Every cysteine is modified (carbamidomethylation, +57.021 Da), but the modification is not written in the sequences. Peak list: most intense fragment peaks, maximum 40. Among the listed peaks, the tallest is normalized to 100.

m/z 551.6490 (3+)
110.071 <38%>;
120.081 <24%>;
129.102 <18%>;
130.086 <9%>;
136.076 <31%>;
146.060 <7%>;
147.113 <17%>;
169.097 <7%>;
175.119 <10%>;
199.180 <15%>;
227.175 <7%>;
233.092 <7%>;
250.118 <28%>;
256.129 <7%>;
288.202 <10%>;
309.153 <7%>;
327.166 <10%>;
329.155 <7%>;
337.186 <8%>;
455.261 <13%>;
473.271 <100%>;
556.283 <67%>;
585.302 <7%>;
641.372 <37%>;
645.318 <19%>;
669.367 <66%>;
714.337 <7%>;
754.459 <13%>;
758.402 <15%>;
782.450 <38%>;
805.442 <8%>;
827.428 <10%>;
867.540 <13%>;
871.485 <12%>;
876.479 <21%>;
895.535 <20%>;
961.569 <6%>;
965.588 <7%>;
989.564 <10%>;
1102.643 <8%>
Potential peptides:
1. RGDINILLLGDPGTAK: 99%
Chemical formula: C72H125N21O23
Calculated monoisotopic mass: 1651.9257 Da
Matched intensity: 66%
Order taken from the database: R1-D3, I4-N5, G10-D11, P12-A15
Fragment ions:
mz,ion
147.113,y1
473.271,y5
645.318,y7
758.402,y8
871.485,y9
329.155,b3
556.283,b5
669.367,b6
782.450,b7
895.535,b8
129.102,y1-H2O
130.086,y1-NH3
455.261,y5-H2O
641.372,a6
754.459,a7
867.540,a8
199.180,IL-CO internal
227.175,IL internal
256.129,PGT internal
327.166,PGTA internal

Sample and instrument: Species listed for the study: Spodoptera frugiperda and Trichoplusia ni. Conditions of this sample: strain: Sf21; material: cells; extract: tryptic peptides, high pH reversed-phase prefractionated; method: MaxQuant Andromeda peak list, HCD FTMS. The digesting enzyme was trypsin. Charge deconvolution was applied to those fragments whose charge was readable.